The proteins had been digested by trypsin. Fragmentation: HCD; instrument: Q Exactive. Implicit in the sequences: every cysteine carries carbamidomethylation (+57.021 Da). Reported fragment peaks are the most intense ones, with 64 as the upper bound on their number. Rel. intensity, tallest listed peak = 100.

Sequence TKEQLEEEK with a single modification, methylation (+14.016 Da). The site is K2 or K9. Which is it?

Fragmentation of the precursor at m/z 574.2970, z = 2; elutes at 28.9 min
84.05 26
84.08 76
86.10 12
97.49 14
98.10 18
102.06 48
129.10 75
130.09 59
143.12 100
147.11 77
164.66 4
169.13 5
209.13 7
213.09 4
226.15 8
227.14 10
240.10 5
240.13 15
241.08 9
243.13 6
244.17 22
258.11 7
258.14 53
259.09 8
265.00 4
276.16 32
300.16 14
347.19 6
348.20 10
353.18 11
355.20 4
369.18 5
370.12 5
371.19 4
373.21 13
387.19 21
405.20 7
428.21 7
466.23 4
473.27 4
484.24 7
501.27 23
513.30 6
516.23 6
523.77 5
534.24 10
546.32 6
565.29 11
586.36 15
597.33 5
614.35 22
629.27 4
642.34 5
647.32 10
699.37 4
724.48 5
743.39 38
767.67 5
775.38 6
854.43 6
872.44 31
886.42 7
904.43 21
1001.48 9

There is a fit between y1+ at 147.11, y2+ at 276.16 and b6+ at 743.39 and K2, and none between y1+ at 147.11, y2+ at 276.16 and b6+ at 743.39 and K9. Answer: K2 (TK(+14.02)EQLEEEK).

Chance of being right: 90%
Identified fragments: 84.05 is imm(E-H2O) | 84.08 is imm(K-NH3) | 86.10 is imm(L/I) | 102.06 is imm(E) | 129.10 is y1-H2O+ | 130.09 is y1-NH3+ | 147.11 is y1+ | 226.15 is b2-H2O+ | 227.14 is b2-NH3+ | 240.10 is int. EQ-H2O | 241.08 is int. EE-H2O | 243.13 is int. LE | 244.17 is b2+ | 258.11 is int. EQ | 258.14 is y2-H2O+ | 259.09 is int. EE | 276.16 is y2+ | 353.18 is int. EQL-H2O | 355.20 is b3-H2O+ | 371.19 is int. EQL | 373.21 is b3+ | 387.19 is y3-H2O+ | 405.20 is y3+ | 428.21 is b7-NH3++ | 473.27 is a4+ | 484.24 is b4-NH3+ | 501.27 is b4+ | 513.30 is int. K(+14.02)EQL | 516.23 is y4-H2O+ | 523.77 is y8++ | 534.24 is y4+ | 565.29 is precursor-H2O++ | 586.36 is a5+ | 597.33 is b5-NH3+ | 614.35 is b5+ | 647.32 is y5+ | 743.39 is b6+ | 775.38 is y6+ | 854.43 is b7-H2O+ | 872.44 is b7+ | 886.42 is y7-H2O+ | 904.43 is y7+ | 1001.48 is b8+